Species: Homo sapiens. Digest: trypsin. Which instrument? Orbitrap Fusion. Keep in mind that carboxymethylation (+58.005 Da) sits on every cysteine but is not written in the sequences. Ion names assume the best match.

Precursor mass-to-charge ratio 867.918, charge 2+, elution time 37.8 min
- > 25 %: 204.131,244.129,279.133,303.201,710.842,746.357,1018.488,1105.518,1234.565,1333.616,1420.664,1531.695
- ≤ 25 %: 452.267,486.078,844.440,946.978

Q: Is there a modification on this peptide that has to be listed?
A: No.

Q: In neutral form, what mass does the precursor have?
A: 1733.821 Da. Working: subtract the proton mass 1.00728 from the m/z, then multiply by 2.

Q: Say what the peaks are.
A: 204.131 [y2]; 303.201 [y3]; 844.440 [y8]; 1018.488 [y10]; 1105.518 [y11]; 1234.565 [y12]; 1333.616 [y13]; 1420.664 [y14]; 710.842 [y14++]; 746.357 [y15++]; 244.129 [b3]; 1531.695 [b16]

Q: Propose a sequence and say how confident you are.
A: SGVASVESSSGEAFHVGK (secure)

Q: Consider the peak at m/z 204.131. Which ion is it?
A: At m/z 204.131: y2, corresponding to the last 2 residues (GK), charge 1+.

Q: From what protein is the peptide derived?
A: Alpha-2-HS-glycoprotein (AHSG, P12763, Bos taurus), residues 316 to 333.